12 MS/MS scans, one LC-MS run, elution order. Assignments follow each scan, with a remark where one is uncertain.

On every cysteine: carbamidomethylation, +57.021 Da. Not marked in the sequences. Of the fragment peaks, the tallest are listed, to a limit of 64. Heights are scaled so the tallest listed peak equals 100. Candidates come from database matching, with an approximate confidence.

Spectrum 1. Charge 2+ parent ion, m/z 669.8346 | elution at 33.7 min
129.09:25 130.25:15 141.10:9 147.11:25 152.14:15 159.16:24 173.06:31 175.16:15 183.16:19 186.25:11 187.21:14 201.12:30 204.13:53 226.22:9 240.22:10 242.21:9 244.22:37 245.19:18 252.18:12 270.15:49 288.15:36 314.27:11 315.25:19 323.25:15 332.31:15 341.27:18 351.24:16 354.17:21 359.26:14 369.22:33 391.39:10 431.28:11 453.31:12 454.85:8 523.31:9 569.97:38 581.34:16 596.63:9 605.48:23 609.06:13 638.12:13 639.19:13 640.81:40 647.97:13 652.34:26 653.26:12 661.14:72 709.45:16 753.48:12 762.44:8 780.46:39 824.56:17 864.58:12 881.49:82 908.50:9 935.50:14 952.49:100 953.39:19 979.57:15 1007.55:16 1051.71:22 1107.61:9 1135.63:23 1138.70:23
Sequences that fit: not identified

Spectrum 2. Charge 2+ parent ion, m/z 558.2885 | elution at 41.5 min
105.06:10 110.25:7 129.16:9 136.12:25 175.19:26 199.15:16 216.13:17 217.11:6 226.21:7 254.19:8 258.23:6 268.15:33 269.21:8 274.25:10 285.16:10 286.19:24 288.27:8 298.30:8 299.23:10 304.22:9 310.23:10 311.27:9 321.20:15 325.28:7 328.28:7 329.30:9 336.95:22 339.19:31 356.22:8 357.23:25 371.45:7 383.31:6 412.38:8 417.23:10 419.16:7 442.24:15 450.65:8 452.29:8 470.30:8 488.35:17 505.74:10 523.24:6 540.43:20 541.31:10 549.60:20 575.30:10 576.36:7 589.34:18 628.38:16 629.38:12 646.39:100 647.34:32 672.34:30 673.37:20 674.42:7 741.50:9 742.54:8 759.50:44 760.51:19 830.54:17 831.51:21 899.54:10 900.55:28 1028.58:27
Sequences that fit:
1. SQ(-17.03)SALGTAIER [25%]
Interpreted peaks: y1 (175.19), b2 (199.15), a3 (258.23), b3-18 (268.15), b3 (286.19), y2 (304.22), a4 (329.30), b4-18 (339.19), b4 (357.23), y7-18^2 (371.45), y3 (417.23), b5-18 (452.29), y4 (488.35), precursor-18^2 (549.60), y5 (589.34), b7 (628.38), y6 (646.39), y6 M+1 (647.34), y7-18 (741.50), y7 (759.50), y7 M+1 (760.51), y8 (830.54), y9-18 (899.54), y9-17 (900.55), y10 (1028.58)

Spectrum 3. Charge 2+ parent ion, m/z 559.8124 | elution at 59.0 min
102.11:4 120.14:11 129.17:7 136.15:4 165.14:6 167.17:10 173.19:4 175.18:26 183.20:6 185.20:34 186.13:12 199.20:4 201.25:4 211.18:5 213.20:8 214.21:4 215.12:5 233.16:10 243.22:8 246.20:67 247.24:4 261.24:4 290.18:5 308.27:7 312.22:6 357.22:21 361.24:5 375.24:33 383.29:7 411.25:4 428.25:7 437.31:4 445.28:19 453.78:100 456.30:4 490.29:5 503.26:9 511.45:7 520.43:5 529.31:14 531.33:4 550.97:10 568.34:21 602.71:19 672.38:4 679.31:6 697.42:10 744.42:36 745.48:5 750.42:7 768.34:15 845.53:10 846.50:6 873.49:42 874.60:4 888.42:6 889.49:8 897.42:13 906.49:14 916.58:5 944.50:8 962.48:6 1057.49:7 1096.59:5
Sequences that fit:
1. LVPIIADEAR plus a sodium ion in place of a proton (+21.982 Da), site not determined [90%]
Interpreted peaks: y1 (175.18), a2 (185.20), b2 (213.20), y2 (246.20), y3-18 (357.22), y3 (375.24), y8^2 (453.78), y9^2 (503.26), precursor-18^2 (550.97), y6-17 (679.31), b7 (744.42), b7 M+1 (745.48), a8 (845.53), b8 (873.49), b8 M+1 (874.60), y8-18 (888.42), y8-17 (889.49), y8 (906.49), a9 (916.58), b9 (944.50)

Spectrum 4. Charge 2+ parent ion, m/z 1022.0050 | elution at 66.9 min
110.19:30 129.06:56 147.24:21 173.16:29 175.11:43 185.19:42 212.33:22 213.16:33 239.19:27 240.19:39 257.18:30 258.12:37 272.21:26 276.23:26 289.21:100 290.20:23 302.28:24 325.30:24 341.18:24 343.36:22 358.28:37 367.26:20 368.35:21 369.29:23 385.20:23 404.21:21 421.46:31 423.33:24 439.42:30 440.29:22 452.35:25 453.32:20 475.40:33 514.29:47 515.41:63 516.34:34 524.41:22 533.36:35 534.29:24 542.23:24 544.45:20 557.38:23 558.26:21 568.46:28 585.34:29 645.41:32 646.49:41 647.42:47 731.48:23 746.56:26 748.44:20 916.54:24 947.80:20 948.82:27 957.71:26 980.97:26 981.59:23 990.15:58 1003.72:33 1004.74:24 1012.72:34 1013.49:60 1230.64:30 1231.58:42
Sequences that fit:
1. KQQTVYGPLM(+15.99)EYIADNR picked at isotope +1 [99%]
Calculated mass: 2040.9939 Da | Explained intensity: 36% | Bonds covered: 11 of 16 | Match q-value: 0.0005 | Order not shown by the fragments: T4-V5, G7-L9, M10-E11, Y12-I13
Interpreted peaks: y1 (175.11), b2-18 (239.19), b2-17 (240.19), b2 (257.18), y2-17 (272.21), y2 (289.21), b3-18 (367.26), b3-17 (368.35), b3 (385.20), y3 (404.21), y4 (475.40), y8^2 (514.29), a5 (557.38), b5-17 (568.46), b5 (585.34), b11^2 (646.49), b6-17 (731.48), b6 (748.44), y16^2 (957.71), precursor-18^2 (1012.72), precursor-17^2 (1013.49)

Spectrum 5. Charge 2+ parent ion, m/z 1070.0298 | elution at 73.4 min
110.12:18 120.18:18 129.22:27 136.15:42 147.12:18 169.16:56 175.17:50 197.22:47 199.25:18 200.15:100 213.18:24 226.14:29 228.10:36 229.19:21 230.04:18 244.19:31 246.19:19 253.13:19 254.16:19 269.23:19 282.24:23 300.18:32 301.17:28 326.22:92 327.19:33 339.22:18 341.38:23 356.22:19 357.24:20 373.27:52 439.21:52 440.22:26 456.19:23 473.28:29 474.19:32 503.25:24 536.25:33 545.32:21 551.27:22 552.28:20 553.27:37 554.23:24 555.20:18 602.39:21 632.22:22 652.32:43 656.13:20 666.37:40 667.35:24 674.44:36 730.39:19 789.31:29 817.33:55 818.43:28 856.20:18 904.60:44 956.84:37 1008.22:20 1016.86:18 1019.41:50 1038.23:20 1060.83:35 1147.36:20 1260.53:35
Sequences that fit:
1. NIPVELNVLQN(+0.98)DDEATPTR [98%]
Calculated mass: 2138.0491 Da | Explained intensity: 33% | Bonds covered: 12 of 18 | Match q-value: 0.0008 | Order not shown by the fragments: N1-I2, P3-E5, N7-V8, N11-D12, P17-T18
Interpreted peaks: y1 (175.17), a2 (200.15), b2 (228.10), y3-17 (356.22), y3 (373.27), y4-18 (456.19), y4 (474.19), b5-17 (536.25), y5 (545.32), b5 (553.27), b6 (666.37), y6 (674.44), y7 (789.31), y9 (1019.41), precursor-18^2 (1060.83), y10 (1147.36), y11 (1260.53)

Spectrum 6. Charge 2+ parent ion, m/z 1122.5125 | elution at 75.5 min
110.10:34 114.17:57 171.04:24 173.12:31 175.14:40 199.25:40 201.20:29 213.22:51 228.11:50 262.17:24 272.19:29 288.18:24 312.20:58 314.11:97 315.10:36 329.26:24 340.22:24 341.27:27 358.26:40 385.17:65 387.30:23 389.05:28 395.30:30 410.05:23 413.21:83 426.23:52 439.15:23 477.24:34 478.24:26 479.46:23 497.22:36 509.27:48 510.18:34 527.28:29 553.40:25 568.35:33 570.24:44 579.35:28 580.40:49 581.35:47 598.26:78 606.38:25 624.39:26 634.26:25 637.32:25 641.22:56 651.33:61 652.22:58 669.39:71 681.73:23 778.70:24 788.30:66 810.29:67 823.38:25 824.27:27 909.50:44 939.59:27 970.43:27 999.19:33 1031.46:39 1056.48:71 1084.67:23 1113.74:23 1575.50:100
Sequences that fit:
1. TPDVNAAPGYSN(+0.98)FVGFETNSR [95%]
Calculated mass: 2243.0131 Da | Explained intensity: 45% | Bonds covered: 14 of 20 | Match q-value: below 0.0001 | Order not shown by the fragments: T1-P2, P8-G9, Y10-N12, G15-F16, T18-N19
Interpreted peaks: a2 (171.04), y1 (175.14), b2 (199.25), y2 (262.17), b3 (314.11), b4-18 (395.30), b4 (413.21), y4 (477.24), b5-18 (509.27), b5 (527.28), b6-18 (580.40), b6 (598.26), y5 (606.38), b7-18 (651.33), b7 (669.39), y14^2 (788.30), y7 (810.29), b9 (823.38), y15^2 (824.27), y8 (909.50), y9 (1056.48), precursor-18^2 (1113.74), y14 (1575.50)

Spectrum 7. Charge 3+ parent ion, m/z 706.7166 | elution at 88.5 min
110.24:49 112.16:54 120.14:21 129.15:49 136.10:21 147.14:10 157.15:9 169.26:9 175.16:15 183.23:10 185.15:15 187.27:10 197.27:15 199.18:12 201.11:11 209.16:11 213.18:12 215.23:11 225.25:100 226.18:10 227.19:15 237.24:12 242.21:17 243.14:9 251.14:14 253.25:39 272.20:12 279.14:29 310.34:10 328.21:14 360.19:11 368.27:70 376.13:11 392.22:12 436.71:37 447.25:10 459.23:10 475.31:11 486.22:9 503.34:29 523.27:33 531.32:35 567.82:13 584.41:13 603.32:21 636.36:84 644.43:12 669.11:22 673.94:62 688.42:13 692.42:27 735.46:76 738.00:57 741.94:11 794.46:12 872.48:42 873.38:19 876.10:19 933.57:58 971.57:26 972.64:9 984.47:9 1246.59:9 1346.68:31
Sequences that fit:
1. (+26.02)-ILDYIKPDYVHVLYQGR [85%]
Calculated mass: 2117.1310 Da | Explained intensity: 71% | Bonds covered: 13 of 16 | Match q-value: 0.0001 | Order not shown by the fragments: I1-L2, P7-D8, Q15-G16
Interpreted peaks: H immonium (110.24), a1 (112.16), Y immonium (136.10), y1-18 (157.15), y1 (175.16), a2 (225.25), b2 (253.25), y3 (360.19), b3 (368.27), y7^2 (436.71), y8^2 (486.22), a4 (503.34), y4 (523.27), b4 (531.32), y9^2 (567.82), y14^3 (584.41), y5 (636.36), b5 (644.43), y11^2 (673.94), b11^2 (692.42), y6 (735.46), y12^2 (738.00), b12^2 (741.94), y13^2 (794.46), y7 (872.48), y7 M+1 (873.38), y14^2 (876.10), y15^2 (933.57), y8 (971.57), b8 (984.47), b10 (1246.59), y11 (1346.68)

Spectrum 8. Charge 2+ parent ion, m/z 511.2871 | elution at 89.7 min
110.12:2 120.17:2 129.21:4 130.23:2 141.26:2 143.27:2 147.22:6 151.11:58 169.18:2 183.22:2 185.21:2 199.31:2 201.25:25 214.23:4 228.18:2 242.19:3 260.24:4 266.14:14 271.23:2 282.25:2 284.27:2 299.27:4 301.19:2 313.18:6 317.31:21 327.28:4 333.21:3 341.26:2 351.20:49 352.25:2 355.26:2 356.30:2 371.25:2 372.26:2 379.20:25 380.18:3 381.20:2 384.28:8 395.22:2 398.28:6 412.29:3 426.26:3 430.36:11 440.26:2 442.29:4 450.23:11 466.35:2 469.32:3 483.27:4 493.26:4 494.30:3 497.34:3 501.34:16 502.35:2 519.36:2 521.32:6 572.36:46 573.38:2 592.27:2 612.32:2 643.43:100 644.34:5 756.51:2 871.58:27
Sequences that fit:
1. AGDIAAAIGLK with a sodium ion in place of a proton (+21.982 Da) (unlocalised) [90%]
Interpreted peaks: y1 (147.22), y2-18 (242.19), y2 (260.24), b3 (266.14), y3-18 (299.27), y3 (317.31), a4 (351.20), b4 (379.20), b4 M+1 (380.18), y4-18 (412.29), y4 (430.36), b5 (450.23), a6 (493.26), y5 (501.34), b6 (521.32), y6 (572.36), y6 M+1 (573.38), b7 (592.27), y7 (643.43), y7 M+1 (644.34), y8 (756.51)

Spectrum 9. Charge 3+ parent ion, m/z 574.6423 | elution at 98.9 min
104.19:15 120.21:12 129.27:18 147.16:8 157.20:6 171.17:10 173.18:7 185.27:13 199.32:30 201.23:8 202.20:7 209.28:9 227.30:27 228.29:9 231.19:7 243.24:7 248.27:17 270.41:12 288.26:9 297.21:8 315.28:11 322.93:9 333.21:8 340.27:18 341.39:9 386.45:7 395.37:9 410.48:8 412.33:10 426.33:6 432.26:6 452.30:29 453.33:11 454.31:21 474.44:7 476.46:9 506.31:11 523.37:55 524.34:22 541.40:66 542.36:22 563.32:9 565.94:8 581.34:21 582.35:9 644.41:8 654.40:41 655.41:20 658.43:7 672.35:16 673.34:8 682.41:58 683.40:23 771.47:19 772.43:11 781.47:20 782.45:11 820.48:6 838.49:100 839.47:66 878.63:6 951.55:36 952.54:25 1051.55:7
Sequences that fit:
1. (+42.01)-ALLNSMVIGVTEGFTK [85%]
Calculated mass: 1720.9070 Da | Explained intensity: 74% | Bonds covered: 13 of 15 | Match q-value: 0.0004 | Order not shown by the fragments: A1-L3
Interpreted peaks: M immonium (104.19), F immonium (120.21), y1 (147.16), a2 (199.32), y2-17 (231.19), y2 (248.27), b3 (340.27), b7^2 (386.45), y3 (395.37), a4 (426.33), y4 (452.30), y4 M+1 (453.33), b4 (454.31), y9^2 (476.46), b5-18 (523.37), b5 (541.40), b5 M+1 (542.36), y5-18 (563.32), y5 (581.34), y5 M+1 (582.35), a6 (644.41), b6-18 (654.40), b6 (672.35), b6 M+1 (673.34), y6 (682.41), y6 M+1 (683.40), b7 (771.47), b7 M+1 (772.43), y7 (781.47), y7 M+1 (782.45), y8-18 (820.48), y8 (838.49), y8 M+1 (839.47), y9 (951.55), y9 M+1 (952.54)

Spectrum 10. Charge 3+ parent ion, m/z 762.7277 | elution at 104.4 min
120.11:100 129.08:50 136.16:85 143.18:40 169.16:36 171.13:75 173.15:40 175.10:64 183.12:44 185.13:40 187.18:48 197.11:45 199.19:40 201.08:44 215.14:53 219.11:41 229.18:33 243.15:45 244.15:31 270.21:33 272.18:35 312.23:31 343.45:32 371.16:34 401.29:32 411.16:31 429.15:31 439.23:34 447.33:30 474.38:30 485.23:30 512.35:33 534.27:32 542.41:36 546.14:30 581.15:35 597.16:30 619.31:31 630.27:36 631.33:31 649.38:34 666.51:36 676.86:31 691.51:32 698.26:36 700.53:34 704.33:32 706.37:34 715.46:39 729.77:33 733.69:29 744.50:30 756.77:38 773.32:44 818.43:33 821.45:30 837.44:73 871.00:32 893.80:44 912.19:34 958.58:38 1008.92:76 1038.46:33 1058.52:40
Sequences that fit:
1. VAVTELAHIVDETLAANNLDR + a sodium ion in place of a proton (+21.982 Da) (site open) [40%]
Interpreted peaks: a2 (143.18), b2 (171.13), y1 (175.10), b3 (270.21), y2 (312.23), b4 (371.16), y12^2 (676.86), y13^2 (733.69), precursor-18^3 (756.77), b8 (821.45), y15^2 (837.44), y17^2 (958.58), y18^2 (1008.92), y19^2 (1058.52)

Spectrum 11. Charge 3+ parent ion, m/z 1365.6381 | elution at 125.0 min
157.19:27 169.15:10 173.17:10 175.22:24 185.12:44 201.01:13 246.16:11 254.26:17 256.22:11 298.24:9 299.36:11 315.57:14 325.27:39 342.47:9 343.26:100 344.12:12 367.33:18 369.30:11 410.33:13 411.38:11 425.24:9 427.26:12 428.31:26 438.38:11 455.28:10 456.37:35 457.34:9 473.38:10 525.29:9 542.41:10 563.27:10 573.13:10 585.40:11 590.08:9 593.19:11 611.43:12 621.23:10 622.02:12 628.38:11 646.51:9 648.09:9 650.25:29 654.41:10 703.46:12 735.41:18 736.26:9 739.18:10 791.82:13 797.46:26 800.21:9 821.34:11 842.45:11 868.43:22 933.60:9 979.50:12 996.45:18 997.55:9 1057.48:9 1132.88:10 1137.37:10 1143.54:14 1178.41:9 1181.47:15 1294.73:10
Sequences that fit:
1. ALASIEDFN(+0.98)DAFGTHFSDEEVDTIGGLVM(+15.99)QAFGHLPAR [55%]
2. ALASIEDFNDAFGTHFSDEEVDTIGGLVM(+15.99)QAFGHLPAR picked at isotope +1 [10%]
Interpreted peaks, assuming the first: a2 or y1-18 (157.19), y1 (175.22), b2 (185.12), y2 (246.16), b3 (256.22), y3-18 or b4-18 (325.27), y3 or b4 (343.26), a5 (428.31), b5-18 or y4-18 (438.38), y4 or b5 (456.37), b6 (585.40), y5 (593.19), y11^2 (622.02), y6 (650.25), y14^2 (735.41), y7 (797.46), y16^2 (842.45), y8 (868.43), y9-17 (979.50), y9 (996.45), y9 M+1 (997.55), y31^3 (1132.88), y10 (1143.54)

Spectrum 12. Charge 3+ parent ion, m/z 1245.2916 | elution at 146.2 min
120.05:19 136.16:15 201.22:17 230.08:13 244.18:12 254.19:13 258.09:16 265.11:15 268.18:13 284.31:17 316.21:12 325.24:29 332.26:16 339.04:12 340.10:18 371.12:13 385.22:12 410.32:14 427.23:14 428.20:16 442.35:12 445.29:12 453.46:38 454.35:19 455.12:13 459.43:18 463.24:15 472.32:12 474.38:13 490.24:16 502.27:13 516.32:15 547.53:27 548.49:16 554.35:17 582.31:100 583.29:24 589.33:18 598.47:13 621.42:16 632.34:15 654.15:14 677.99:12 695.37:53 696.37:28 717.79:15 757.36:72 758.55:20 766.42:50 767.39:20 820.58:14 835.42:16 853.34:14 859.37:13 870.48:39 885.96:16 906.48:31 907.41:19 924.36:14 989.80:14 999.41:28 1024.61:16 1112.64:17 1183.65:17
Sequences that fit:
1. GVAFDLDGTLVDSAPGLAAAVDM(+15.99)ALYALELPVAGEER picked at isotope +1 [60%]
Interpreted peaks: F immonium (120.05), Y immonium (136.16), b5-18 or y4-18 (472.32), y4 or b5 (490.24), y7 (757.36), y7 M+1 (758.55), y8 (870.48), b19^2 (885.96), y9 (999.41), y10 (1112.64), y11 (1183.65)

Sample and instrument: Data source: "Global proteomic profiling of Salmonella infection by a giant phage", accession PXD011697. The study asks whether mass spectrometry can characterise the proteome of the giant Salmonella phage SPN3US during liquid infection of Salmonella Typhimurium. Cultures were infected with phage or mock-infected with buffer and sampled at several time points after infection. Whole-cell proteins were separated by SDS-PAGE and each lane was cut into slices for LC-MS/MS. Experimental condition: organism: Salmonella enterica serovar Typhimurium; material: cells; medium: M9CA medium with glucose. Cleaved with trypsin. Measurements were performed with Orbitrap Fusion Lumos as the instrument. MS2 resolution: low (0.5 m/z tolerance).